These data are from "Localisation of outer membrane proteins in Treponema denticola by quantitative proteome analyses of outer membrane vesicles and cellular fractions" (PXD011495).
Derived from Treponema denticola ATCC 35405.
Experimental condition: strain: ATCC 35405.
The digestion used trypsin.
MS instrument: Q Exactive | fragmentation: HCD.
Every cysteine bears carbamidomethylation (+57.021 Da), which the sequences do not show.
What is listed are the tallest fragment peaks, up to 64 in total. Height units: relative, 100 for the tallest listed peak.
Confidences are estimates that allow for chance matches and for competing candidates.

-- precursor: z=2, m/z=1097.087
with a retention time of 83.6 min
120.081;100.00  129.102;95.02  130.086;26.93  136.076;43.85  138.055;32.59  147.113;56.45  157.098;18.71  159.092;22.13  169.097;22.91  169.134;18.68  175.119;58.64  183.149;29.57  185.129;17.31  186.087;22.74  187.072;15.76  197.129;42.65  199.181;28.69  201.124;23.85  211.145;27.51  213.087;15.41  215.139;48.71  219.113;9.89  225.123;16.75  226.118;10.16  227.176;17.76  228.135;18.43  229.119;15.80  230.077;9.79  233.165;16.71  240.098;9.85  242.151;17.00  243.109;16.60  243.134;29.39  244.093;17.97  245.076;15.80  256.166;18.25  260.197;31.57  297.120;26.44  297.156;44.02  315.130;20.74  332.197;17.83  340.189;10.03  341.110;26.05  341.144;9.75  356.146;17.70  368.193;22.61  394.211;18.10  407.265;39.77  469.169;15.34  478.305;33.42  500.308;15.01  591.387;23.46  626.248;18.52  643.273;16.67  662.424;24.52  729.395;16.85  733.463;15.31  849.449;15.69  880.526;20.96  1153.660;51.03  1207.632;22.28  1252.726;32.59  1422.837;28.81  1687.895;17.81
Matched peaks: y1 +K (147.113), y2 +I (260.197), y3 +F (407.265), y4 +A (478.305), y5 +L (591.387), y6 +A (662.424), y7 +A (733.463), y8 +F (880.526), y11 +SSV (1153.660), y12 +V (1252.726), y14 +GL (1422.837), b2 +GV (157.098), b6 (643.273), y1-NH3 (130.086), b6-NH3 (626.248), a2 (129.102), internal-AAL (256.166), internal-LAF (332.197), imm(F) (120.081)
Best candidate: GVEDNQQGLVSSVFAALAFIK 99%
Molecular formula: C99H157N25O31
Theoretical neutral mass: 2192.1477 Da
Matched intensity: 40%
Cleavages seen: 13 of 20
From protein: Peptidase, M20/M25/M40 family (TDE_0068, Q73RM0)
Location: 125-145
Organism: Treponema denticola
Order taken from the database: G1-V2, E3-Q6, G8-L9, S11-V13